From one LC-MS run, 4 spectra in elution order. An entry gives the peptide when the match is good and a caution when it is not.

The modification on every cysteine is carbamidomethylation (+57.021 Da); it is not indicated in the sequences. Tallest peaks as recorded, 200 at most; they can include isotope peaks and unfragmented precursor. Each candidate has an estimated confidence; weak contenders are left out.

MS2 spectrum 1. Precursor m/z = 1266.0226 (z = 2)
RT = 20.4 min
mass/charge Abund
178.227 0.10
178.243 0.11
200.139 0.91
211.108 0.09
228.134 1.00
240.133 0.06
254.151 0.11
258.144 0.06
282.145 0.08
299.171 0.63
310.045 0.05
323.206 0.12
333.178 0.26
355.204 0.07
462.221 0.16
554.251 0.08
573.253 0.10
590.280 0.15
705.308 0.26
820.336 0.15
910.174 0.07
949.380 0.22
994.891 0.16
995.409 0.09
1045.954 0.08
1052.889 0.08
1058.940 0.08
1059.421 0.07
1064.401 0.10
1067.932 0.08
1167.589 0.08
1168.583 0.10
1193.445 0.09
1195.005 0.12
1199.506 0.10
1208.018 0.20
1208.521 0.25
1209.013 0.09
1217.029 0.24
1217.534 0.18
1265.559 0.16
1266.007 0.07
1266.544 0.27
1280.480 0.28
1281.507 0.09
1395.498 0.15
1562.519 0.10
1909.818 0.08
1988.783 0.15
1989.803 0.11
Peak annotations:
b2: 228.134
a2: 200.139
b3: 299.171
y11: 1280.480
y3: 333.178
y6: 705.308
precursor-H3PO4++: 1217.029
y8: 949.380
precursor-H3PO4++ iso1: 1217.534
y4: 462.221
y7: 820.336
y12: 1395.498
y5: 590.280
PGV internal: 254.151
y5-NH3: 573.253
y9: 1064.401
y13: 1562.519
y10: 1193.445
b2-NH3: 211.108
y19++: 1052.889
b3-NH3: 282.145
y2-H2O: 258.144
Putative peptide: NLAKPGVTSTS(ph)DSEDEDDQEGEK [low]; NLAKPGVTS(ph)TSDSEDEDDQEGEK [very low]; NLAKPGVT(ph)STSDSEDEDDQEGEK [very low]; NLAKPGVTST(ph)SDSEDEDDQEGEK [very low]
Too few site-determining ions to place the modification firmly.

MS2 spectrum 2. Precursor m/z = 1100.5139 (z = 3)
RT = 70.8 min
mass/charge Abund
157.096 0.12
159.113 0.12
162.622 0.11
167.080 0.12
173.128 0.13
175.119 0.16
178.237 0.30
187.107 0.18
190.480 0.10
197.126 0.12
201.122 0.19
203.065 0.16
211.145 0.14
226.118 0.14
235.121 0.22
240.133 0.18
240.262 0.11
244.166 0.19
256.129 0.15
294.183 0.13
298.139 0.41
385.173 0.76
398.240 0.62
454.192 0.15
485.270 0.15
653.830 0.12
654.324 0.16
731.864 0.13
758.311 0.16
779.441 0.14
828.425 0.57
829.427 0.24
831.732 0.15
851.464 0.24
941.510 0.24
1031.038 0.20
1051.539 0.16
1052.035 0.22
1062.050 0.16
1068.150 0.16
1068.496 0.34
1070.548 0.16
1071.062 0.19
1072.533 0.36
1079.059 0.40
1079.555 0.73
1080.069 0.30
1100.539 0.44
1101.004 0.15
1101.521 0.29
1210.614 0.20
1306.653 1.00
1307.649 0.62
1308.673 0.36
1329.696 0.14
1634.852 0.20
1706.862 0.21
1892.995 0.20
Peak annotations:
y13: 1306.653
b4-H2O: 385.173
y22++ iso1: 1079.555
y13 iso1: 1307.649
y4: 398.240
y9: 828.425
b3-H2O: 298.139
y22++: 1079.059
y11: 1072.533
y9 iso1: 829.427
y10: 941.510
PH internal: 235.121
y16: 1634.852
SL internal: 201.122
y2: 244.166
SV internal: 187.107
y22-NH3++: 1070.548
b2: 203.065
PAS internal: 256.129
y5: 485.270
QP internal: 226.118
SL-CO internal: 173.128
SV-CO internal: 159.113
y13++: 653.830
Putative peptide: DSLSVSSNDAS(ph)PPASVASLQPHMIGAQSSPGPK [low]; DSLSVSS(ph)NDASPPASVASLQPHMIGAQSSPGPK [very low]; DSLSVS(ph)SNDASPPASVASLQPHMIGAQSSPGPK [very low]; DSLS(ph)VSSNDASPPASVASLQPHMIGAQSSPGPK [very low]
Too few site-determining ions to place the modification firmly.

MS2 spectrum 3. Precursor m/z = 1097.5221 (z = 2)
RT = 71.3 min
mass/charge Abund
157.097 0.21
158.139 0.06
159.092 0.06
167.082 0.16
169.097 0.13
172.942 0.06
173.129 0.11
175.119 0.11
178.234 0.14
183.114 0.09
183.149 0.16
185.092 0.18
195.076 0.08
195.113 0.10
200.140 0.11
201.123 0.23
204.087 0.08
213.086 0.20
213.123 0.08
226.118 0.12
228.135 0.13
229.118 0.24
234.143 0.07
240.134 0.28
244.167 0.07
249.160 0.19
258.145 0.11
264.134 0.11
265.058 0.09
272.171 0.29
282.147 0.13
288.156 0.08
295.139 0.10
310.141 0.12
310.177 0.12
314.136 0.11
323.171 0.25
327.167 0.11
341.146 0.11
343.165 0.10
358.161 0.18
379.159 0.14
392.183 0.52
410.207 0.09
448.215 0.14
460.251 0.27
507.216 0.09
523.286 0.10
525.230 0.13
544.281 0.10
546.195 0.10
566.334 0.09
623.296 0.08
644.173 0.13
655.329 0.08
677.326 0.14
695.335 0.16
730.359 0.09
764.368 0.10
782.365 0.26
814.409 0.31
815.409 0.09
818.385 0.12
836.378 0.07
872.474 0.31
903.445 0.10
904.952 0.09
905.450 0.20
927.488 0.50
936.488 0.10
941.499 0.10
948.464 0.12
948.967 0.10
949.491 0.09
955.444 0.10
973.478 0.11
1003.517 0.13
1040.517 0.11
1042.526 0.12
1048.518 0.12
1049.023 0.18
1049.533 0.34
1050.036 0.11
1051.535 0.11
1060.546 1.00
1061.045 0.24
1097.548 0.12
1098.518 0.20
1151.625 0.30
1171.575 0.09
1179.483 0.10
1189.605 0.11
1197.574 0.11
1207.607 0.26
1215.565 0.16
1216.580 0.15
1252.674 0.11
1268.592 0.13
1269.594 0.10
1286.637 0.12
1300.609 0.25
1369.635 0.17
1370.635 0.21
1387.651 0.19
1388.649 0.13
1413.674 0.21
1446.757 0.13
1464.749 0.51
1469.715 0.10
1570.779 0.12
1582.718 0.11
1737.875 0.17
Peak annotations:
precursor-H3PO4++ iso2: 1049.533
y2: 272.171
b2: 201.123
y17-H3PO4++ iso1: 905.450
precursor-H3PO4++ iso1: 1049.023
y11-H3PO4: 1268.592
y18-H3PO4++: 948.464
precursor-H3PO4++: 1048.518
b15: 1570.779
y7-H3PO4: 818.385
y1: 175.119
y10-H3PO4: 1197.574
precursor-H3PO4++ iso3: 1050.036
a2: 173.129
y18-H3PO4++ iso1: 948.967
y8-H3PO4: 955.444
y11-H3PO4 iso1: 1269.594
y17-H3PO4++: 904.952
b2-H2O: 183.114
b3: 288.156
Putative peptide: SLSPAATVTAELHYEQGS(ph)PR [moderate]; SLSPAAT(ph)VTAELHYEQGSPR [very low]
Too few site-determining ions to place the modification firmly.

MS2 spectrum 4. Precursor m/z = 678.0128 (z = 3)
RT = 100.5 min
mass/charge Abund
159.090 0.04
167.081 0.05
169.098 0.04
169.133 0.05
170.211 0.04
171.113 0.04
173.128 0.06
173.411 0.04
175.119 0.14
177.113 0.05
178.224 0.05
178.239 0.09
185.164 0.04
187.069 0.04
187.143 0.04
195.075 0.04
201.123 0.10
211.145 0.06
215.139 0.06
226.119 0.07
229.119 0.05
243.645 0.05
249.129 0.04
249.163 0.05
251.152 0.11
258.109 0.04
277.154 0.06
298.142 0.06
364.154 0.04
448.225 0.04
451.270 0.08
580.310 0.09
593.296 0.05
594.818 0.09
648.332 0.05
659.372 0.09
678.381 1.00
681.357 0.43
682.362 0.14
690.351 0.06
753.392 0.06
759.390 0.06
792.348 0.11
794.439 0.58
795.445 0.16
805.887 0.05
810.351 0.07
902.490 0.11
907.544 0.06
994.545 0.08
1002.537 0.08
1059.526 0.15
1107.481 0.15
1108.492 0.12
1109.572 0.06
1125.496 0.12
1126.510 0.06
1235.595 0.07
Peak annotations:
y6: 794.439
y5: 681.357
y6 iso1: 795.445
b10-H2O: 1107.481
y1: 175.119
y5 iso1: 682.362
b10-H2O iso1: 1108.492
b10: 1125.496
b2: 251.152
b7-H2O: 792.348
SI internal: 201.123
y4: 580.310
y8: 994.545
y3: 451.270
b7: 810.351
TL internal: 215.139
y9: 1109.572
SI-CO internal: 173.128
LP internal: 211.145
YL internal: 277.154
LD internal: 229.119
b4++: 258.109
TL-CO internal: 187.143
Putative peptide: HLPS(ph)PPTLDSIITEYLR [high]
Mods: phosphorylation on S4
Calculated monoisotopic mass: 2031.0078 Da
Explained intensity: 49%

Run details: The biological source of the sample is Mus musculus. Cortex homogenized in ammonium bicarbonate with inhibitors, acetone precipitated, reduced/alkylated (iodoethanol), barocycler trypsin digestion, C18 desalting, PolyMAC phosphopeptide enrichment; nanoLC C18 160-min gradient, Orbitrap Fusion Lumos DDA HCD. Recorded for this sample: strain: C57; material: sensorimotor cortex homogenate; treatment: monomeric alpha-synuclein (control); time: 3 months post-injection; extract: phosphopeptide enrichment (PolyMAC). Cleavage enzyme: trypsin. Acquired on Orbitrap Fusion Lumos with HCD.